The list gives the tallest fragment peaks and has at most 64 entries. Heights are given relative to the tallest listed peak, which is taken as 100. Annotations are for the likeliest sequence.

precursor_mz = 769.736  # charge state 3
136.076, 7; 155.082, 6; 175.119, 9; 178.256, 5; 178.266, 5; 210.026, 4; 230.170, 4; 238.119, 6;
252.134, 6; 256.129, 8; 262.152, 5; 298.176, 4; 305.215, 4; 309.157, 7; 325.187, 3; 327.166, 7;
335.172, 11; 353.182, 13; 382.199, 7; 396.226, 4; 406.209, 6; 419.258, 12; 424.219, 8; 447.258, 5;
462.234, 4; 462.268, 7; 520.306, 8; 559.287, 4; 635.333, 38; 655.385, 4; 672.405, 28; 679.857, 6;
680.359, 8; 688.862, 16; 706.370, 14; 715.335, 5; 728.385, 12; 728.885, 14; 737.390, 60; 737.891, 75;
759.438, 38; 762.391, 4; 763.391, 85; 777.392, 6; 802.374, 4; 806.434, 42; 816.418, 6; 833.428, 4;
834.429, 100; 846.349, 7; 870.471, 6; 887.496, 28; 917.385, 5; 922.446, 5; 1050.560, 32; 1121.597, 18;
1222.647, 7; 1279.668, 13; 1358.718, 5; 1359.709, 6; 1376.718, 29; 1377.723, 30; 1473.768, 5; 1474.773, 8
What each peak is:
y1: 175.119
y2: 262.152
y4: 462.268
y6: 672.405
y7: 759.438
y8: 887.496
y9: 1050.560
y10: 1121.597
y11: 1222.647
y12: 1279.668
y13: 1376.718
y13++: 688.862
y14: 1473.768
y14++: 737.390
b1: 419.258
b2: 520.306
b3: 635.333
b4: 706.370
b5: 763.391
b6: 834.429
y6-NH3: 655.385
y8-NH3: 870.471
y13-H2O: 1358.718
y13-H2O++: 679.857
y14-H2O++: 728.385
b6-H2O: 816.418
a6: 806.434
int. PG: 155.082
int. PGT-H2O: 238.119
int. PPG: 252.134
int. PGT: 256.129
int. SPL: 298.176
int. PGTA: 327.166
int. PPGT: 353.182
int. PPGTA: 424.219
imm(Y): 136.076
cleaved tag: 305.215
y13-H2O++ M+1: 680.359
y14-H2O++ M+1: 728.885
y14++ M+1: 737.891
y13 M+1: 1377.723
y14 M+1: 1474.773
Peptide call: [TMTpro]-NTN[Deamidated]AGAPPGTAYQSPLSLSR
Match probability: 0.99
Modified residues: a TMTpro tag on the N-terminus and deamidation on N3; Monoisotopic mass: 2306.1827 Da; Share of listed intensity explained: 88%; Bond coverage: 17 of 19; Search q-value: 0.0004; Protein: 2-oxoglutarate dehydrogenase complex component E1 (Ogdh, Q60597); Precursor neutral mass: 2306.186 Da

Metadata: The sample originates from Mus musculus. Sample conditions: material: heart. Cleavage enzyme: trypsin. The spectra come from Orbitrap Fusion Lumos, and fragmentation was by HCD.